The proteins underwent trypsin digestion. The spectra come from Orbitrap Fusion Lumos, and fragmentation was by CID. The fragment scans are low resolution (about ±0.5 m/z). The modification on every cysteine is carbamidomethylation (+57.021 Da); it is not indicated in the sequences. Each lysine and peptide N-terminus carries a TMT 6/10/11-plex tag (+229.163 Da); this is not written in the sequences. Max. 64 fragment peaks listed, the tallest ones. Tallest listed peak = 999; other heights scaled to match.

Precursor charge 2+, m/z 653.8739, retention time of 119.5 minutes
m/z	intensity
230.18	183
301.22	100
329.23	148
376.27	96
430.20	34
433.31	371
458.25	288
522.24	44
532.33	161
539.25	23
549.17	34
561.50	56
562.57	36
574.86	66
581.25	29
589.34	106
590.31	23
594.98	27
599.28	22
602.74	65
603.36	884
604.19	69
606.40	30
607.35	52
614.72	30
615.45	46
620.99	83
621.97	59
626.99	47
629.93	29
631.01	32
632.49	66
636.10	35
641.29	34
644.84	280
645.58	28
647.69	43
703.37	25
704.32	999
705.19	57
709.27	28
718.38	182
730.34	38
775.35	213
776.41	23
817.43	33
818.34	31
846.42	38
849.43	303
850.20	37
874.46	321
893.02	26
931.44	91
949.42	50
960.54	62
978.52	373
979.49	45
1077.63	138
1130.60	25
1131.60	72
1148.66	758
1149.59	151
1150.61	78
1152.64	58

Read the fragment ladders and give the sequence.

The 2+ precursor ion, m/z 653.8739, has neutral mass 1305.733 Da.

The y series goes from the C-terminus, and its starting value is water plus a proton (19.018):
y1 376.27: +357.25 = K(+229.16)
y2 433.31: +57.04 = G
y3 532.33: +99.02 = V
y4 603.36: +71.03 = A
y5 718.38: +115.02 = D
y6 849.43: +131.05 = M
y7 978.52: +129.09 = E
From the final y ion to the full peptide (MH+): 328.22 = V with the terminal +229.16

The b series goes from the N-terminus, and its starting value is a proton (1.007):
b1 329.23: +328.22 = V with the terminal +229.16
b2 458.25: +129.02 = E
b3 589.34: +131.09 = M
b4 704.32: +114.98 = D
b5 775.35: +71.03 = A
b6 874.46: +99.11 = V
b7 931.44: +56.98 = G
Last b ion to whole peptide (MH+, less water): 357.29 = K(+229.16)

Spectrum assigned to VEMDAVGK (calc. 1305.737 Da).

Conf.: 99%
Explained peaks: 376.27 y1, 433.31 y2, 532.33 y3, 603.36 y4, 718.38 y5, 849.43 y6, 978.52 y7, 329.23 b1, 458.25 b2, 589.34 b3, 704.32 b4, 775.35 b5, 874.46 b6, 931.44 b7, 960.54 y7-H2O, 301.22 a1, 430.20 a2, 846.42 a6, 644.84 precursor-H2O++, 590.31 b3 iso1, 604.19 y4 iso1, 705.19 b4 iso1, 776.41 b5 iso1, 979.49 y7 iso1